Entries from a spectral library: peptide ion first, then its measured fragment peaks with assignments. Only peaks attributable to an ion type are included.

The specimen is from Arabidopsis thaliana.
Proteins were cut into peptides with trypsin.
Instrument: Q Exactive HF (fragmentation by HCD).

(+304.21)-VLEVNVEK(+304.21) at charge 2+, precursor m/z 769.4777
305.214(66%) "intact tag"
376.288(25%) "a(1)+"
404.283(57%) "b(1)+"
451.320(100%) "y(1)+"
517.367(26%) "b(2)+"
580.363(26%) "y(2)+"
646.409(37%) "b(3)+"
679.432(10%) "y(3)+"
745.478(17%) "b(4)+"
793.479(18%) "y(4)+"
859.520(22%) "b(5)+"
892.546(9%) "y(5)+"
958.591(13%) "b(6)+"
1087.637(11%) "b(7)+"
1134.668(9%) "y(7)+"
How sure: 99%

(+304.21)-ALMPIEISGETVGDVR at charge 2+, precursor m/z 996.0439
158.092(3%) "y(1)-NH3+"
175.119(21%) "y(1)+"
183.149(3%) "PI-CO internal"
211.144(3%) "PI internal"
257.161(4%) "y(2)-NH3+"
274.187(100%) "y(2)+"
305.214(13%) "intact tag"
340.186(7%) "PIE internal"
348.256(11%) "a(1)+"
376.251(44%) "b(1)+"
446.235(3%) "y(4)+"
453.270(3%) "PIEI internal"
461.340(6%) "a(2)+"
489.335(48%) "b(2)+"
545.303(3%) "y(5)+"
592.381(7%) "a(3)+"
620.375(35%) "b(3)+"
646.350(8%) "y(6)+"
830.514(4%) "b(5)+"
832.415(4%) "y(8)+"
919.441(6%) "y(9)+"
959.553(7%) "b(6)+"
1032.530(9%) "y(10)+"
1072.638(3%) "b(7)+"
1161.570(4%) "y(11)+"
1274.660(2%) "y(12)+"
1371.708(28%) "y(13)+"
1502.752(9%) "y(14)+"
1615.832(5%) "y(15)+"
How sure: 99%

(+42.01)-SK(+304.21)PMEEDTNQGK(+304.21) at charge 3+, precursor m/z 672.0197
101.071(40%) "immonium Q"
305.214(40%) "intact tag"
358.143(19%) "PME internal"
451.320(59%) "y(1)+"
508.342(54%) "y(2)+"
534.358(20%) "a(2)+"
544.342(24%) "b(2)-H2O+"
562.352(100%) "b(2)+"
602.213(12%) "PMEED internal"
619.373(15%) "y(3)-NH3+"
636.400(13%) "y(3)+"
750.446(9%) "y(4)+"
790.445(11%) "b(4)+"
919.486(10%) "b(5)+"
How sure: 99%

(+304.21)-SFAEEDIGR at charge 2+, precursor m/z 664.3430
102.055(7%) "immonium E"
112.087(8%) "immonium R-NH3"
120.081(3%) "immonium F"
158.092(12%) "y(1)-NH3+"
175.119(38%) "y(1)+"
201.087(3%) "AE internal"
215.114(10%) "y(2)-NH3+"
232.141(8%) "y(2)+"
245.078(3%) "ED internal"
305.214(11%) "intact tag"
328.198(6%) "y(3)-NH3+"
345.224(100%) "y(3)+"
392.246(8%) "b(1)+"
443.223(4%) "y(4)-NH3+"
445.156(2%) "AEED internal"
460.251(13%) "y(4)+"
539.315(7%) "b(2)+"
589.294(12%) "y(5)+"
610.351(9%) "b(3)+"
718.335(3%) "y(6)+"
739.394(10%) "b(4)+"
789.373(4%) "y(7)+"
868.438(4%) "b(5)+"
936.439(5%) "y(8)+"
983.463(23%) "b(6)+"
How sure: 99%

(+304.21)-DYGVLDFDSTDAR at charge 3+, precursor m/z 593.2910
120.081(90%) "immonium F"
136.076(51%) "immonium Y"
158.093(16%) "y(1)-NH3+"
175.119(57%) "y(1)+"
246.156(68%) "y(2)+"
305.213(26%) "intact tag"
420.240(24%) "b(1)+"
549.261(41%) "y(5)+"
640.326(100%) "b(3)+"
664.290(28%) "y(6)+"
711.400(24%) "a(4)+"
739.391(47%) "b(4)+"
811.362(23%) "y(7)+"
926.391(21%) "y(8)+"
How sure: 99%